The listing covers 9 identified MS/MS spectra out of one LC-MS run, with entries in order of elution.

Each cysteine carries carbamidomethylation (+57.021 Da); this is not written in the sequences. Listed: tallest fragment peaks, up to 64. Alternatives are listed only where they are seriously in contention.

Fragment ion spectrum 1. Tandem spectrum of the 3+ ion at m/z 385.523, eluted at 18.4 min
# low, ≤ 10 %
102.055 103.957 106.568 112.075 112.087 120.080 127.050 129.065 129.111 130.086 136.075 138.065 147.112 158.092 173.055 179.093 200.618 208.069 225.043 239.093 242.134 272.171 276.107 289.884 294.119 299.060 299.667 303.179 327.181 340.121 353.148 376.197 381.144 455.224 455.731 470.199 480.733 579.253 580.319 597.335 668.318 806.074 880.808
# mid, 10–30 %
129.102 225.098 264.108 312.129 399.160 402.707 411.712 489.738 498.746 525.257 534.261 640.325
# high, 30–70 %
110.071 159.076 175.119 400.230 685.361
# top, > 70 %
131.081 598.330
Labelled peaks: 175.12 is y1, 303.18 is y2, 400.23 is y3, 200.62 is y3^2+, 598.33 is y5, 299.67 is y5^2+, 685.36 is y6, 411.71 is y7^2+, 455.22 is y8^2+, 498.75 is y9^2+, 534.26 is y10^2+, 159.08 is b2, 470.20 is b5, 158.09 is y1-NH3, 242.13 is y4-H2O^2+, 580.32 is y5-H2O, 402.71 is y7-H2O^2+, 489.74 is y9-H2O^2+, 525.26 is y10-H2O^2+, 131.08 is a2, 225.10 is int. SH, 294.12 is int. SSH-H2O, 312.13 is int. SSH, 399.16 is int. SSHS, 110.07 is Imm-H, 112.09 is Imm-R-NH3
Sequences that fit:
#1 SASSHSPTPQR (confidence 0.99)

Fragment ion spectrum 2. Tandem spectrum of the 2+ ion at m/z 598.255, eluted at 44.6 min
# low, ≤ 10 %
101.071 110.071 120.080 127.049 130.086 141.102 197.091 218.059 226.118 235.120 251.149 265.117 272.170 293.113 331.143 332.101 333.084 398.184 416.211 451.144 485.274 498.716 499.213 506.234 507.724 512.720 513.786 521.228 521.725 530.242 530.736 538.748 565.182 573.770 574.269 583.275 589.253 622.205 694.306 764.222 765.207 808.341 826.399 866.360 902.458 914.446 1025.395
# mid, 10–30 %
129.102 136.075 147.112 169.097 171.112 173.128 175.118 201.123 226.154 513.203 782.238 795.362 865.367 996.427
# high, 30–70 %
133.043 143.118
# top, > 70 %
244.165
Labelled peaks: 147.11 is y1, 244.17 is y2, 416.21 is y4, 694.31 is y6, 808.34 is y7, 865.37 is y8, 1025.40 is y9, 513.20 is y9^2+, 171.11 is b2, 331.14 is b3, 129.10 is y1-H2O, 130.09 is y1-NH3, 226.15 is y2-H2O, 143.12 is a2, 589.25 is parent-H2O^2+, 218.06 is int. CG, 332.10 is int. CGN, 451.14 is int. YN[Deamidated]GD, 133.04 is Imm-C(cam), 136.08 is Imm-Y
Sequences that fit:
#1 GLCGNYN[Deamidated]GDPK (confidence 0.98)

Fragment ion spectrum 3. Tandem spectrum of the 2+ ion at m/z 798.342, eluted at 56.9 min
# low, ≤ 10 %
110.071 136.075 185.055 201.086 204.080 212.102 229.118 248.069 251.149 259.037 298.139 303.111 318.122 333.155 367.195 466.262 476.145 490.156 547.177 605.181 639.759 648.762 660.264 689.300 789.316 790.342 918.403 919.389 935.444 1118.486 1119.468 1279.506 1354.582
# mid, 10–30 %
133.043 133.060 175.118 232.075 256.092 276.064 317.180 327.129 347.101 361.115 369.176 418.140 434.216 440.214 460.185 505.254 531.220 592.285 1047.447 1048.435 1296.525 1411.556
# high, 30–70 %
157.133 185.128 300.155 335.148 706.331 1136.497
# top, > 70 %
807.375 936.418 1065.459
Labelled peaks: 175.12 is y1, 335.15 is y2, 434.22 is y3, 505.25 is y4, 592.29 is y5, 706.33 is y6, 807.38 is y7, 936.42 is y8, 1065.46 is y9, 1136.50 is y10, 1296.53 is y11, 648.76 is y11^2+, 1411.56 is y12, 185.13 is b2, 300.16 is b3, 460.19 is b4, 531.22 is b5, 660.26 is b6, 318.12 is y2-NH3, 689.30 is y6-NH3, 790.34 is y7-NH3, 918.40 is y8-H2O, 919.39 is y8-NH3, 1047.45 is y9-H2O, 1048.44 is y9-NH3, 1118.49 is y10-H2O, 1119.47 is y10-NH3, 1279.51 is y11-NH3, 639.76 is y11-H2O^2+, 157.13 is a2, 201.09 is int. AE, 204.08 is int. CA-CO, 229.12 is int. LD, 232.08 is int. CA, 248.07 is int. DC-CO, 276.06 is int. DC, 347.10 is int. DCA, 361.12 is int. CAE, 476.15 is int. DCAE, 490.16 is int. CAEE, 133.04 is Imm-C(cam)
Sequences that fit:
#1 ALDCAEETNSAVCR (confidence 0.99)

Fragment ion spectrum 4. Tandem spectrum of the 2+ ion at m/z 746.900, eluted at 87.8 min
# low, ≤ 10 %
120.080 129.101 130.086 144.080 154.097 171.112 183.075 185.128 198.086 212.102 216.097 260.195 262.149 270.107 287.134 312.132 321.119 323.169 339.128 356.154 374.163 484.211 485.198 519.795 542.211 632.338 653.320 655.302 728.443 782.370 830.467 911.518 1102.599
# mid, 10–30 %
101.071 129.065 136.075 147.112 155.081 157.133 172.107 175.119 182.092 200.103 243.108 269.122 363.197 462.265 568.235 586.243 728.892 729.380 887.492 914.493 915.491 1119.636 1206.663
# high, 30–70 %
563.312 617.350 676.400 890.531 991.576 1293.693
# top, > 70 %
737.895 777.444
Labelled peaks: 175.12 is y1, 262.15 is y2, 363.20 is y3, 462.27 is y4, 563.31 is y5, 676.40 is y6, 777.44 is y7, 890.53 is y8, 991.58 is y9, 1119.64 is y10, 1206.66 is y11, 1293.69 is y12, 200.10 is b2, 287.13 is b3, 374.16 is b4, 1102.60 is y10-NH3, 182.09 is b2-H2O, 183.08 is b2-NH3, 269.12 is b3-H2O, 270.11 is b3-NH3, 356.15 is b4-H2O, 484.21 is b5-H2O, 485.20 is b5-NH3, 586.24 is b6-NH3, 101.07 is a1, 172.11 is a2, 737.90 is parent-H2O^2+, 198.09 is int. SQ-H2O, 216.10 is int. SQ
Sequences that fit:
#1 QASSQTLTLTVTSR (confidence 0.99)

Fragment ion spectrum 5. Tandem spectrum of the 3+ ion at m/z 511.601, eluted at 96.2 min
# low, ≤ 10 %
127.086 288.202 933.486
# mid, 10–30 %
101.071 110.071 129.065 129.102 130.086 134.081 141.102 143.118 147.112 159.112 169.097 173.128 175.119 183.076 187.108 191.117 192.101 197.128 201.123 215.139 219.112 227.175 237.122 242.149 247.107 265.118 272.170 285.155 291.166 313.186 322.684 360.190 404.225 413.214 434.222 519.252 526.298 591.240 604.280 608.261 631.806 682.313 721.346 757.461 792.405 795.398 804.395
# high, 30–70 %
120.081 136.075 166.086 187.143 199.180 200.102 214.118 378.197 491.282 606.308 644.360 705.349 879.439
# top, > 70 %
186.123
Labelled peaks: 147.11 is y1, 291.17 is y3, 378.20 is y4, 491.28 is y5, 606.31 is y6, 792.41 is y8, 879.44 is y9, 214.12 is b2, 285.16 is b3, 413.21 is b4, 526.30 is b5, 129.10 is y1-H2O, 130.09 is y1-NH3, 360.19 is y4-H2O, 186.12 is a2, 313.19 is int. AQL, 101.07 is Imm-Q
Sequences that fit:
#1 NVAQLQSSVDLSGSK (confidence 0.99)

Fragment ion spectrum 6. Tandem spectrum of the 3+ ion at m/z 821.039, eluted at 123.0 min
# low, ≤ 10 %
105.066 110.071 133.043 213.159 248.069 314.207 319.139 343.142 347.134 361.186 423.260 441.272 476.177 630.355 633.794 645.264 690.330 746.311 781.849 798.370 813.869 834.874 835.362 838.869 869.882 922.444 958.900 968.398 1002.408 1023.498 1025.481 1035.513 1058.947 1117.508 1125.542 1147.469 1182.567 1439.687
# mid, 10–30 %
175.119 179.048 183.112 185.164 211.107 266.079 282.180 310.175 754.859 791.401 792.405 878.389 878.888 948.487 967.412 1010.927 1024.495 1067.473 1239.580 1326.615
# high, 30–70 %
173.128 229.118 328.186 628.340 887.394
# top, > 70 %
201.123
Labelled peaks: 179.05 is y1, 266.08 is y2, 645.26 is y5, 746.31 is y6, 1147.47 is y9, 781.85 is y14^2+, 838.87 is y15^2+, 887.39 is y16^2+, 967.41 is y17^2+, 1010.93 is y18^2+, 1067.47 is y19^2+, 229.12 is b2, 328.19 is b3, 441.27 is b4, 248.07 is y2-H2O, 878.39 is y16-H2O^2+, 878.89 is y16-NH3^2+, 958.90 is y17-NH3^2+, 1002.41 is y18-NH3^2+, 1058.95 is y19-NH3^2+, 211.11 is b2-H2O, 310.18 is b3-H2O, 423.26 is b4-H2O, 1025.48 is b19-NH3^2+, 201.12 is a2, 185.16 is int. VL-CO, 213.16 is int. VL, 110.07 is Imm-H, 133.04 is Imm-C(cam)
Sequences that fit:
#1 EVVLSCPNGGSLTHTYTHIESC (confidence 0.99)

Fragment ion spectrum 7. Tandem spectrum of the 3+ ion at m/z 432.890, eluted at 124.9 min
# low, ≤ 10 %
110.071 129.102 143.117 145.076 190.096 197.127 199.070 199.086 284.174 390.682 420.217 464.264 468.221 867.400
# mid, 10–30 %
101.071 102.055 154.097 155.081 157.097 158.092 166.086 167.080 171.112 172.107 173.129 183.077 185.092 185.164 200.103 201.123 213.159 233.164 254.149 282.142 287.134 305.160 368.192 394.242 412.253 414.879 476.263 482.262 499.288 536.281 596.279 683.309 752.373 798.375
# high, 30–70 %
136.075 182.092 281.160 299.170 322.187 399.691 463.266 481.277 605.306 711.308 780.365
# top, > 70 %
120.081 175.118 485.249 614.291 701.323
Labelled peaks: 175.12 is y1, 322.19 is y2, 485.25 is y3, 614.29 is y4, 701.32 is y5, 798.38 is y6, 399.69 is y6^2+, 200.10 is b2, 299.17 is b3, 412.25 is b4, 499.29 is b5, 158.09 is y1-NH3, 305.16 is y2-NH3, 468.22 is y3-NH3, 596.28 is y4-H2O, 683.31 is y5-H2O, 780.37 is y6-H2O, 390.68 is y6-H2O^2+, 867.40 is y7-H2O, 182.09 is b2-H2O, 183.08 is b2-NH3, 281.16 is b3-H2O, 282.14 is b3-NH3, 394.24 is b4-H2O, 481.28 is b5-H2O, 482.26 is b5-NH3, 101.07 is a1, 172.11 is a2, 143.12 is int. AV-CO, 157.10 is int. SP-CO, 167.08 is int. SP-H2O, 171.11 is int. AV, 173.13 is int. LS-CO, 185.09 is int. SP, 185.16 is int. VL-CO, 201.12 is int. LS, 213.16 is int. VL, 102.06 is Imm-E, 120.08 is Imm-F, 136.08 is Imm-Y
Sequences that fit:
#1 QAVLSPSEYFR (confidence 0.99)

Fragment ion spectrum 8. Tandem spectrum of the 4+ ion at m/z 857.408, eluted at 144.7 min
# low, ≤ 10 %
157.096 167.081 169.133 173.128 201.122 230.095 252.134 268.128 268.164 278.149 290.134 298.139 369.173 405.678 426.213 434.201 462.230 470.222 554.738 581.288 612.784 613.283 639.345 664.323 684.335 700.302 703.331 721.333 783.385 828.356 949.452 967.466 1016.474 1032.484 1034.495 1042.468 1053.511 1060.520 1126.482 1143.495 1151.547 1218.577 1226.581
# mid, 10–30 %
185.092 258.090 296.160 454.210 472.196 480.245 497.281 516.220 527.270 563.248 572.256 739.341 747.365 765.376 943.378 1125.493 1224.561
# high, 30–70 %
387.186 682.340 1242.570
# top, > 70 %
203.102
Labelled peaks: 203.10 is y2, 290.13 is y3, 387.19 is y4, 682.34 is y7, 783.39 is y8, 967.47 is y10, 1151.55 is y12, 516.22 is b4, 700.30 is b6, 828.36 is b7, 943.38 is b8, 472.20 is b8^2+, 1042.47 is b9, 1143.50 is b10, 572.26 is b10^2+, 1242.57 is b11, 185.09 is y2-H2O, 369.17 is y4-H2O, 470.22 is y5-H2O, 664.32 is y7-H2O, 765.38 is y8-H2O, 949.45 is y10-H2O, 298.14 is b5-H2O^2+, 405.68 is b7-H2O^2+, 1125.49 is b10-H2O, 1126.48 is b10-NH3, 563.25 is b10-H2O^2+, 1224.56 is b11-H2O, 612.78 is b11-H2O^2+, 173.13 is int. VT-CO, 201.12 is int. VT, 230.10 is int. PC-CO, 258.09 is int. PC, 278.15 is int. TPP-H2O, 296.16 is int. TPP, 454.21 is int. VPCP, 480.25 is int. PSTPP, 581.29 is int. PSTPPT
Sequences that fit:
#1 HYTNPSQDVTVPCPVPSTPPTPSPSTPPTPSPS (confidence 0.90)

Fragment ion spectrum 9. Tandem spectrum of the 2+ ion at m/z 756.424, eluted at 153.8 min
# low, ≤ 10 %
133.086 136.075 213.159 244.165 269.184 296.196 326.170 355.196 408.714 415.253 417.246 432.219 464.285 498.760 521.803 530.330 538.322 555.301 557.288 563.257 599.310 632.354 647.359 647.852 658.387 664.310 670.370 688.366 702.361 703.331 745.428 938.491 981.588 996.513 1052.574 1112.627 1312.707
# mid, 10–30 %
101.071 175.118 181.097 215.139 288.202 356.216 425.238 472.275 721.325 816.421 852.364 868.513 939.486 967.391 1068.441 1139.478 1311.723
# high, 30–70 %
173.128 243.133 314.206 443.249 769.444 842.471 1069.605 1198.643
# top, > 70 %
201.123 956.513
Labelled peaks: 175.12 is y1, 288.20 is y2, 417.25 is y3, 530.33 is y4, 658.39 is y6, 842.47 is y8, 956.51 is y9, 1069.61 is y10, 1198.64 is y11, 1311.72 is y12, 201.12 is b2, 314.21 is b3, 443.25 is b4, 670.37 is b6, 939.49 is y9-NH3, 1052.57 is y10-NH3, 647.36 is y12-H2O^2+, 647.85 is y12-NH3^2+, 296.20 is b3-H2O, 425.24 is b4-H2O, 538.32 is b5-H2O, 173.13 is a2, 415.25 is a4, 213.16 is int. VL, 215.14 is int. LE-CO, 243.13 is int. LE, 356.22 is int. LEL
Sequences that fit:
#1 TVLELNSPGAIELR (confidence 0.98)

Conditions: The biological source of the sample is Homo sapiens. Sample conditions: material: colorectal tissue, microdissected cells (FFPE); clinical group: normal mucosa. Precursor fragmentation: HCD.